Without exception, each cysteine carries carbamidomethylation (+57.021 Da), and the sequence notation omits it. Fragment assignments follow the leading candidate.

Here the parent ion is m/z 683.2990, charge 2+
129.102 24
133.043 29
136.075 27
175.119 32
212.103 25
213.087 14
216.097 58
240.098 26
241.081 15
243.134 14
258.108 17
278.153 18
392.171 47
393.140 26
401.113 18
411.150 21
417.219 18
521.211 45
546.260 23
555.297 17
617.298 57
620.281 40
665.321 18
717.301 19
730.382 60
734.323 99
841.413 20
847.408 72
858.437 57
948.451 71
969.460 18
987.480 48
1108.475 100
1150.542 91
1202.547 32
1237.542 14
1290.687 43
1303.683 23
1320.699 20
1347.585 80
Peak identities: 175.119 y1 | 392.171 y3 | 521.211 y4 | 620.281 y5 | 734.323 y6 | 847.408 y7 | 948.451 y8 | 1108.475 y9 | 258.108 b2 | 717.301 y6-NH3 | 240.098 b2-H2O | 241.081 b2-NH3 | 401.113 b3-NH3 | 133.043 immonium C(cam)
Candidates, best first:
* QECTLNVEGCR, firm
PTMs: only the fixed ones
Elemental formula: C52H88N18O21S2
Precursor error: +1.6 ppm
Explained intensity: 42%
Backbone bonds with an ion: 8 of 10
Source protein: VWFC domain-containing protein (g.37336, A0A1B6EM93)
Residues whose order the peaks leave open: Q1-E2, G9-C10

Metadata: Sample conditions: organism: Cuerna striata; material: spermatostyles (pooled from several males); extract: SDS-PAGE gel slice, in-gel tryptic digest; fraction: gel slice 2. For digestion, trypsin was used. Instrument for these spectra: Orbitrap Fusion Lumos.